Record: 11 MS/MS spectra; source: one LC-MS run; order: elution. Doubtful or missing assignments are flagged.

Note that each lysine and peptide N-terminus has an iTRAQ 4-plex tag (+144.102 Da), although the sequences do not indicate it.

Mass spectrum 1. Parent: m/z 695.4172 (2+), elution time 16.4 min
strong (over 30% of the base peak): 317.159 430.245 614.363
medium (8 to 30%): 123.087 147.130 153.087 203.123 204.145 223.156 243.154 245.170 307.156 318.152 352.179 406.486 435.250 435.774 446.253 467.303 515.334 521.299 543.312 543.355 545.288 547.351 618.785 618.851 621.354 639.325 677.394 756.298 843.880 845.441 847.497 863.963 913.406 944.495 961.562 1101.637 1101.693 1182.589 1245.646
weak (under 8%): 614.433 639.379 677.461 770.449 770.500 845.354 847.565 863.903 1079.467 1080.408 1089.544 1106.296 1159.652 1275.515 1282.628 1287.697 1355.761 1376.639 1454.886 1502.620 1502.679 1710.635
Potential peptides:
1. GDILAVGVTEK: 99%
Taxon: Corchorus olitorius
Peak assignments: b2 at 317.159 | b3 at 430.245 | a4 at 515.334 | y3 at 521.299 | b4 at 543.312 | b5 at 614.363 | y5 at 677.394 | b7 at 770.449 | y7 at 847.497

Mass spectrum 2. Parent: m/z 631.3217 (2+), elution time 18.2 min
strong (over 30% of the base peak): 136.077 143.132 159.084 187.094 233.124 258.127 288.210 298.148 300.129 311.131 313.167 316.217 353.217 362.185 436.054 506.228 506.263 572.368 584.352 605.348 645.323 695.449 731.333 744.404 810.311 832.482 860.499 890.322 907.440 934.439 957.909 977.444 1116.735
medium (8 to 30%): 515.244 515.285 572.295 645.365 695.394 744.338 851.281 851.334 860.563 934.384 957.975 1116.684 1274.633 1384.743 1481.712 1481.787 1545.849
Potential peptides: no peptide assigned

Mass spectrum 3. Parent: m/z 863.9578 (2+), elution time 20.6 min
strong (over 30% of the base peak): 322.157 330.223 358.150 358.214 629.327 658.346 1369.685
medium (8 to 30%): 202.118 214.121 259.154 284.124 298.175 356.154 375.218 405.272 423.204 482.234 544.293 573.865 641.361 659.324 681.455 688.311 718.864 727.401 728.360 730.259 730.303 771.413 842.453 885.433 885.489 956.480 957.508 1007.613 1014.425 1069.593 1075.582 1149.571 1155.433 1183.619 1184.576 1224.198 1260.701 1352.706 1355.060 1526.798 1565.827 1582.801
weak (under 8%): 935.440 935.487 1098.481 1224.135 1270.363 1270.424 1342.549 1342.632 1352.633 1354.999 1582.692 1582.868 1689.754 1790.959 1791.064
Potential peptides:
1. GGVWNLNVNPGTAGAR: 90%
Taxon: Corchorus olitorius
Peak assignments: b2 at 259.154 | a3 at 330.223 | b3 at 358.214 | b4 at 544.293 | y7 at 629.327 | b5 at 658.346 | b6 at 771.413 | y9 at 842.453 | b7 at 885.489 | y10 at 956.480 | y11 at 1069.593 | y12 at 1183.619 | y13-NH3 at 1352.706 | y13 at 1369.685

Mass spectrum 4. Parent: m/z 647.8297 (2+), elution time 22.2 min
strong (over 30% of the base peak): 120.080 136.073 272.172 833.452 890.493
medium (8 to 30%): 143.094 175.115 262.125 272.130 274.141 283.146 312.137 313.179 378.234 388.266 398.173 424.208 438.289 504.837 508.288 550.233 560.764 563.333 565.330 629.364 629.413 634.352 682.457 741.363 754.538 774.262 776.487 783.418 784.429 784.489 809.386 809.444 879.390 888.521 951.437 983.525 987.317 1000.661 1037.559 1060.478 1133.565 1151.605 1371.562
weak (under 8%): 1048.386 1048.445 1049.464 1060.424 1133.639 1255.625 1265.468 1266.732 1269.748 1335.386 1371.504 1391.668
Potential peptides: no confident match

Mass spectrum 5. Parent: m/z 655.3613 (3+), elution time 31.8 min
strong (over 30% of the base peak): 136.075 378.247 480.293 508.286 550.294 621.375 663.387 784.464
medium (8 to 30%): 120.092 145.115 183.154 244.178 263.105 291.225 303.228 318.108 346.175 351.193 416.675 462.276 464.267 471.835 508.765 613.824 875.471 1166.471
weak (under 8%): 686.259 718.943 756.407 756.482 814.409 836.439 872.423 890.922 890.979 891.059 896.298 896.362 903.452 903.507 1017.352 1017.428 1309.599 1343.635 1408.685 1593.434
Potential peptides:
1. VTYIYPFTTAIGDSK: 90%
Taxon: Corchorus olitorius
Peak assignments: Imm-Y at 136.075 | b1 at 244.178 | y1 at 291.225 | internal PFT at 346.175 | y2 at 378.247 | a3 at 480.293 | b3 at 508.286 | y4 at 550.294 | b4 at 621.375 | y5 at 663.387 | b5 at 784.464

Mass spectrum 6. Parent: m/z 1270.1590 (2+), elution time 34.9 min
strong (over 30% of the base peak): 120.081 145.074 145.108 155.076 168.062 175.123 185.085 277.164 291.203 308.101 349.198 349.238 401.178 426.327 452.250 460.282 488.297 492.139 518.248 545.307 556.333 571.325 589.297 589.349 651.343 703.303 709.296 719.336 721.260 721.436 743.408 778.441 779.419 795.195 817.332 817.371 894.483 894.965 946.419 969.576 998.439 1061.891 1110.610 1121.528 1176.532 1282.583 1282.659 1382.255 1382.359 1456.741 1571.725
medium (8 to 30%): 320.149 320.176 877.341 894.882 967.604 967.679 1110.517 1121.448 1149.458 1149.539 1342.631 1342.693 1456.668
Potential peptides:
1. LTETPGLINSSPYEDGWMIK: 90%
Taxon: Corchorus olitorius
Peak assignments: tag ion at 145.108 | a3 at 460.282 | b3 at 488.297 | b4-H2O at 571.325 | b4 at 589.349 | y4 at 721.436 | b6 at 743.408 | y5 at 778.441 | b8 at 969.576 | y9 at 1282.659 | y11 at 1456.668

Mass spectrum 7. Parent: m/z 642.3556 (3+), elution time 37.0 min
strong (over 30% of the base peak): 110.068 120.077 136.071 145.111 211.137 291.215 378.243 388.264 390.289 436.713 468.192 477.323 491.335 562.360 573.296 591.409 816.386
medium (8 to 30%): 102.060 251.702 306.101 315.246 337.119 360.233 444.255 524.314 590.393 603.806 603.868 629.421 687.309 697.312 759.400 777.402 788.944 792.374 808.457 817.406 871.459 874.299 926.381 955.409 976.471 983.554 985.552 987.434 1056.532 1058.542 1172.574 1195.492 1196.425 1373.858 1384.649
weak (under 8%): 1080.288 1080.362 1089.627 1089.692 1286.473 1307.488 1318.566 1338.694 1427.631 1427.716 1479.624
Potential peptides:
1. ELGEWGLENYLSVK: 90%
Taxon: Corchorus olitorius
Peak assignments: tag ion at 145.111 | y1 at 291.215 | y2 at 390.289 | b3 at 444.255 | y3 at 477.323 | b4 at 573.296 | y4 at 590.393 | b5 at 759.400 | b6 at 816.386 | b8 at 1058.542 | b9 at 1172.574 | b10-NH3 at 1318.566

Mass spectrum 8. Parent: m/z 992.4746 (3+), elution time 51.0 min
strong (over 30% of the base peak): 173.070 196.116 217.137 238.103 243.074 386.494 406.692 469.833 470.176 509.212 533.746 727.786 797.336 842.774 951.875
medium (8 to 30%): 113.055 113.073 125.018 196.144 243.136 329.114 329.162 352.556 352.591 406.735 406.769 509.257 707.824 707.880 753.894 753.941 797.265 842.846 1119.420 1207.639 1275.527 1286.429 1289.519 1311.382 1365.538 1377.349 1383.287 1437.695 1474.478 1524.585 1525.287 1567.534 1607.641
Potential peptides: no reliable match

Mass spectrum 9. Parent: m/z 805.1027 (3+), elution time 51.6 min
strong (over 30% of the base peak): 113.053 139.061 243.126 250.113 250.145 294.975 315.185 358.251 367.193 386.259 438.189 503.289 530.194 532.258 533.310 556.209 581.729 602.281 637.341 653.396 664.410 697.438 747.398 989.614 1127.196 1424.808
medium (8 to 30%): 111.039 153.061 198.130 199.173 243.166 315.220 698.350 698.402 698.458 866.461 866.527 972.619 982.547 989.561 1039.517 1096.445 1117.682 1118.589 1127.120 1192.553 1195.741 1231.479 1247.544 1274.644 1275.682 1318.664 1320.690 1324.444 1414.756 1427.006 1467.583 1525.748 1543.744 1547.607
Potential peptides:
1. AGLPTIPSTIAEELETNPFIR: 80%
Peak assignments: y5-NH3^2 at 315.185 | a3 at 358.251 | b3 at 386.259 | b6 at 697.438 | y6 at 747.398 | b9 at 982.547 | y8 at 989.561 | y9 at 1118.589 | y11 at 1318.664 | y12-NH3 at 1414.756 | b13 at 1424.808

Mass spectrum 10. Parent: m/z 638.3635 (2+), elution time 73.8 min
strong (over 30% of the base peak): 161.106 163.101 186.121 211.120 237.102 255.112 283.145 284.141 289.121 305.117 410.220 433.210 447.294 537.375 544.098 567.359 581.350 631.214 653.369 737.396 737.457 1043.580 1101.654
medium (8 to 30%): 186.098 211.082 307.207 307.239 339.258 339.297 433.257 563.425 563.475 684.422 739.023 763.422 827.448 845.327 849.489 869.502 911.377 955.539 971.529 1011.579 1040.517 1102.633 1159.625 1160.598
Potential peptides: unassigned

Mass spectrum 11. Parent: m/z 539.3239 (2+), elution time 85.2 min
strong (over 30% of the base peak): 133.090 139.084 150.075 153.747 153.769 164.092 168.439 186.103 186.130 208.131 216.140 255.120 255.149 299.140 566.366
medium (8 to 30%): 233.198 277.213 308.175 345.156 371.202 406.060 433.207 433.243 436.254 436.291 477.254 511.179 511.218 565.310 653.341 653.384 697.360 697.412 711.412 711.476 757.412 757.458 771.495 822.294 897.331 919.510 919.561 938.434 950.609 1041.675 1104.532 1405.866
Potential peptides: not identified

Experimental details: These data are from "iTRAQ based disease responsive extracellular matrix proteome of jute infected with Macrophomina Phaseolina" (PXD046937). The origin of the sample is Corchorus olitorius. The study asks how the extracellular matrix (cell wall) proteome of jute seedlings changes over time after infection with the stem rot fungus Macrophomina phaseolina. An uninfected control and samples taken at 24, 48 and 96 hours post infection were labelled with iTRAQ 4-plex, pooled, split by SCX into eight fractions and analysed by LC-MS/MS, with four biological replicates described. Recorded for this sample: run type: fraction series; material: seedling extracellular matrix; extract: CaCl2-extracted cell wall proteins; itraq mix: uninfected control (114), Macrophomina phaseolina infected 24 h (115), 48 h (116), 96 h (117); fraction: SCX fraction 7. Peptides were produced with trypsin as the protease. Source instrument: TripleTOF 6600.